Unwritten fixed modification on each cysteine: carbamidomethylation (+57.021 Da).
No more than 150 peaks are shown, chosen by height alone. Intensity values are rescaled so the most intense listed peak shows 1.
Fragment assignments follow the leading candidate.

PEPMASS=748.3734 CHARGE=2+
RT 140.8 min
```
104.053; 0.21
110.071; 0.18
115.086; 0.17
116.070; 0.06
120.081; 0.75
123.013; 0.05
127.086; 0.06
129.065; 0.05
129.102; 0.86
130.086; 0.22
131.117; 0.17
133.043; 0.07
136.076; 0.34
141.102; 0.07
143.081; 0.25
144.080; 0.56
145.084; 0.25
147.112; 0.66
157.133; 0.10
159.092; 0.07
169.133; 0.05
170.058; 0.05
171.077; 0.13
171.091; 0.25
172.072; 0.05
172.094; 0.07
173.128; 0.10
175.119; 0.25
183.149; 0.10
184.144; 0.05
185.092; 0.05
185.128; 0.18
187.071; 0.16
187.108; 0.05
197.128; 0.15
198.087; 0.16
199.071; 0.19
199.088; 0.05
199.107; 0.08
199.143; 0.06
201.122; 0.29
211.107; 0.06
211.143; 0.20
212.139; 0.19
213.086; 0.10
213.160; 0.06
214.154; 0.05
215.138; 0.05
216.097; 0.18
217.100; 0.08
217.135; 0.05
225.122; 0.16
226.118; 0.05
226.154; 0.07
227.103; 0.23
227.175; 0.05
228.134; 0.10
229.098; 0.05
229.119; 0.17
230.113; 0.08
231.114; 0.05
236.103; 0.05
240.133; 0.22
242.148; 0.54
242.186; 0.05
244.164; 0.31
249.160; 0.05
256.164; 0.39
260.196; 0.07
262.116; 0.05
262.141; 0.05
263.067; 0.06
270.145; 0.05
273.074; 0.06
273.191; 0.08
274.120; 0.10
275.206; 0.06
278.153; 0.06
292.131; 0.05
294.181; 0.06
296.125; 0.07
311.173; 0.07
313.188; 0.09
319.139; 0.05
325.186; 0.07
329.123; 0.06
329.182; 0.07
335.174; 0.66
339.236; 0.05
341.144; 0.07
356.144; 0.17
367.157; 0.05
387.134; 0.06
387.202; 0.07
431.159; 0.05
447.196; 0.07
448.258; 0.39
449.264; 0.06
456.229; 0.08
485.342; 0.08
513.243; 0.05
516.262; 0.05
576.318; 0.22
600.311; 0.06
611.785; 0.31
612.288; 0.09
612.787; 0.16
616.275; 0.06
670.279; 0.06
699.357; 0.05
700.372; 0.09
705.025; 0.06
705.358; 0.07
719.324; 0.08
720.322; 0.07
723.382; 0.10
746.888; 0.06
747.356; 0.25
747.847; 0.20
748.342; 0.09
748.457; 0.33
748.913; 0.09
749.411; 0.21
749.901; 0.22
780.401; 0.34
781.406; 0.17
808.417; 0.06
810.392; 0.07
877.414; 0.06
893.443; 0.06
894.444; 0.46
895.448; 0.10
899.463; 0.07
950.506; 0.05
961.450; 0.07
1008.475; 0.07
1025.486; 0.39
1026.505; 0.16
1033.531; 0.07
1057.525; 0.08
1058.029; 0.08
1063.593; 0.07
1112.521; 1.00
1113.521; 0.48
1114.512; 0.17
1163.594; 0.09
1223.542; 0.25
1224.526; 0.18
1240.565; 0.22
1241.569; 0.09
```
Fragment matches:
ion	m/z
y10	1112.521
y1-H2O	129.102
immonium F	120.081
y3	335.174
y1	147.112
internal-IQ	242.148
y10 13C	1113.521
y8	894.444
y9	1025.486
b3	256.164
y4	448.258
y7	780.401
y11-H2O(2+)	611.785
b2	143.081
y11-NH3	1223.542
y11	1240.565
y1-NH3	130.086
y5	576.318
immonium M	104.053
internal-QS	216.097
internal-AI	185.128
y7 13C	781.406
a2	115.086
internal-QS-H2O	198.087
y6	723.382
internal-AI-CO	157.133
y8 13C	895.448
y11-H2O(2+) 13C	612.288
internal-AIQ	313.188
y11 13C	1241.569
internal-IQS	329.182
internal-NGFQ	447.196
internal-IQS-H2O	311.173
y4 13C	449.264
y2	278.153
y8-NH3	877.414
internal-NG	172.072
internal-IQ-CO	214.154
y9(2+)	513.243
internal-NGF	319.139
internal-QS-H2O 13C	199.088
Candidate peptides:
1) AAIQSMNGFQIGMK, 99%
Molecular formula: C64H106N18O19S2
Calculated mass: 1494.7323 Da
Error: -0.0 ppm
Species: Homo sapiens
Observed mass: 1494.732 Da
Residues the ladder does not order: none

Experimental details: This sample is of Homo sapiens origin. Sample conditions: strain: K562; treatment: none (nuclear proteome); extract: nuclear extract, FASP digest; method: label-free, UPS2 spike-in. The method of fragmentation was HCD.